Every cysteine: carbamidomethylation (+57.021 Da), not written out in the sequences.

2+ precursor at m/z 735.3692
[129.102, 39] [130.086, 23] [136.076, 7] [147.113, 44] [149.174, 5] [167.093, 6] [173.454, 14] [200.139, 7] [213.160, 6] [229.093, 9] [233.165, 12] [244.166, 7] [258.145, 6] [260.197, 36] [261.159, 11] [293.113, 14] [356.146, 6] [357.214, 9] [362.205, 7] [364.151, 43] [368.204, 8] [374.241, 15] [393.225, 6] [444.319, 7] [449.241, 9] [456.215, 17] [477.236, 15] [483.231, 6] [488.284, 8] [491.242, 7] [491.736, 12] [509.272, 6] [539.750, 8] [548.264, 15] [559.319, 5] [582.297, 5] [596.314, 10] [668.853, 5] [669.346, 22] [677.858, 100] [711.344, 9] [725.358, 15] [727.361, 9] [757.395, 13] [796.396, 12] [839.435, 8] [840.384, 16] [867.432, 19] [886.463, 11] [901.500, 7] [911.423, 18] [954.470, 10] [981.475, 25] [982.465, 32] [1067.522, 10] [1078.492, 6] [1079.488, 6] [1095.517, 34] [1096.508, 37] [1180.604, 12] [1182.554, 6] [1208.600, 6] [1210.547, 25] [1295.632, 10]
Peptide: DPNRVEEAANNLK - high
Modifications: none
Calculated mass: 1468.7270 Da
Error: -2.2 ppm
Share of listed intensity explained: 59%
Bonds covered: 10 of 12
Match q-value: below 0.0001
Neutral mass: 1468.724 Da
Annotation:
y1+: 147.113
y2+: 260.197
y3+: 374.241
y4+: 488.284
y5+: 559.319
y12++: 677.858
b4+: 483.231
b5+: 582.297
b6+: 711.344
b7+: 840.384
b8+: 911.423
b8++: 456.215
b9+: 982.465
b9++: 491.736
b10+: 1096.508
b11+: 1210.547
y1-H2O+: 129.102
y1-NH3+: 130.086
y3-NH3+: 357.214
y12-H2O++: 668.853
y12-NH3++: 669.346
b10-H2O+: 1078.492
b10-NH3+: 1079.488
b10-H2O++: 539.750
a9+: 954.470
a11+: 1182.554
internal NN: 229.093
internal PNR: 368.204
internal PNRVE: 596.314
internal PNRVEE: 725.358

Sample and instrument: Organism: Fusobacterium nucleatum subsp. nucleatum ATCC 23726. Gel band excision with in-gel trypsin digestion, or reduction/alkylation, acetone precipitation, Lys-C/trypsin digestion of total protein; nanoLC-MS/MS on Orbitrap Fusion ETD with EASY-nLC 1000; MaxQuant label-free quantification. Sample conditions: strain: ATCC 23726; material: cells; genome: NZ_CP028109.1. The protease used was trypsin. Instrument used: Orbitrap Fusion. Fragmentation used: HCD.